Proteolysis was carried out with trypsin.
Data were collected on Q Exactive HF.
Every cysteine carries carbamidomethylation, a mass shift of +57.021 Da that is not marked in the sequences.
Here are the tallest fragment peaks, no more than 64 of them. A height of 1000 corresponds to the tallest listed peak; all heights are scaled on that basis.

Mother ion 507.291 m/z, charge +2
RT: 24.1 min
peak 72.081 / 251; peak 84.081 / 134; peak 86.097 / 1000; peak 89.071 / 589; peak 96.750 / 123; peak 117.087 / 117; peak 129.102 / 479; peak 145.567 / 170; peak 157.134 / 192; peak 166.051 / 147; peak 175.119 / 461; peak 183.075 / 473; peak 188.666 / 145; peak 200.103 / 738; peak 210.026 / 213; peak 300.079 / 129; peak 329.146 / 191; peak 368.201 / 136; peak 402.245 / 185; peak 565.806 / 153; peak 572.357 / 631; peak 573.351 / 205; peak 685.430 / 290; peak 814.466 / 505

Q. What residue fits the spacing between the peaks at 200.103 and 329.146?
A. Subtraction gives 129.043, which matches the residue mass of glutamate (E) (129.043).

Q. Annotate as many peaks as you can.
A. 175.119 -> y1 +R | 402.245 -> y3 +QV | 572.357 -> y5 +GI | 685.430 -> y6 +L | 814.466 -> y7 +E | 200.103 -> b2 +AQ | 329.146 -> b3 +E | 183.075 -> b2-NH3 | 72.081 -> imm(V) | 86.097 -> imm(L/I)

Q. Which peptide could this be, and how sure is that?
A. AQELGIQVR
Estimated confidence: 99%

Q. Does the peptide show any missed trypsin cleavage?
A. Zero missed sites.

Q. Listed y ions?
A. y1, y3, y5, y6 and y7.